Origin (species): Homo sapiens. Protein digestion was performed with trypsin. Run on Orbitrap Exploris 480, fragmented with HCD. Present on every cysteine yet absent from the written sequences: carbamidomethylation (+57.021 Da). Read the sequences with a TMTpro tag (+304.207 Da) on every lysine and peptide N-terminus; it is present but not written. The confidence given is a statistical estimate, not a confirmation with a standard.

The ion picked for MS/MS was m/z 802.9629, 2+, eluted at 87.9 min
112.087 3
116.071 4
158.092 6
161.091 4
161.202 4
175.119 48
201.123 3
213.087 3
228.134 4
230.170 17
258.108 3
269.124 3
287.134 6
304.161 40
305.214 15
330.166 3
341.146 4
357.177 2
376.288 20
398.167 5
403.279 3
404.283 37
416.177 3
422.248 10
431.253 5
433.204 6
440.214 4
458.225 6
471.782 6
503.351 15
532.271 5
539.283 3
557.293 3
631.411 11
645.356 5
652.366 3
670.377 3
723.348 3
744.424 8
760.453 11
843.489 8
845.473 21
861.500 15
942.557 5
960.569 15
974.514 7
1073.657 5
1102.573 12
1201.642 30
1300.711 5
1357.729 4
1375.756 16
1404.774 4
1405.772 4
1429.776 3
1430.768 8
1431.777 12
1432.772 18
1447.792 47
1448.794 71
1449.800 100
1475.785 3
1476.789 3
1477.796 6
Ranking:
* VVQETVLVEER 0.99
Formula: C64[13C]7H122N16[15N]2O23 | Error: +0.4 ppm | Matched intensity: 49% | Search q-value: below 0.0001 | Source protein: Band 4.1-like protein 3 (EPB41L3, Q9Y2J2) | Position in protein: 851-861 | Taxon: Homo sapiens | Neutral mass: 1603.911 Da | Order not fixed by the main ion series: none
Assigned peaks:
112.087 3 imm R-NH3
116.071 4 n/a
158.092 6 y1-NH3+
161.091 4 n/a
161.202 4 n/a
175.119 48 y1+
201.123 3 internal-TV
213.087 3 n/a
228.134 4 internal-VQ
230.170 17 n/a
258.108 3 internal-QE
269.124 3 n/a
287.134 6 y2-NH3+
304.161 40 y2+
305.214 15 whole tag
330.166 3 internal-ETV
341.146 4 n/a
357.177 2 internal-VQE
376.288 20 a1+
398.167 5 n/a
403.279 3 n/a
404.283 37 b1+
416.177 3 y3-NH3+
422.248 10 n/a
431.253 5 n/a
433.204 6 y3+
440.214 4 n/a
458.225 6 internal-VQET
471.782 6 n/a
503.351 15 b2+
532.271 5 y4+
539.283 3 n/a
557.293 3 n/a
631.411 11 b3+
645.356 5 y5+
652.366 3 n/a
670.377 3 n/a
723.348 3 n/a
744.424 8 y6+
760.453 11 b4+
843.489 8 b5-H2O+
845.473 21 y7+
861.500 15 b5+
942.557 5 b6-H2O+
960.569 15 b6+
974.514 7 y8+
1073.657 5 b7+
1102.573 12 y9+
1201.642 30 y10+
1300.711 5 n/a
1357.729 4 n/a
1375.756 16 n/a
1404.774 4 n/a
1405.772 4 n/a
1429.776 3 n/a
1430.768 8 n/a
1431.777 12 n/a
1432.772 18 n/a
1447.792 47 n/a
1448.794 71 n/a
1449.800 100 n/a
1475.785 3 n/a
1476.789 3 n/a
1477.796 6 n/a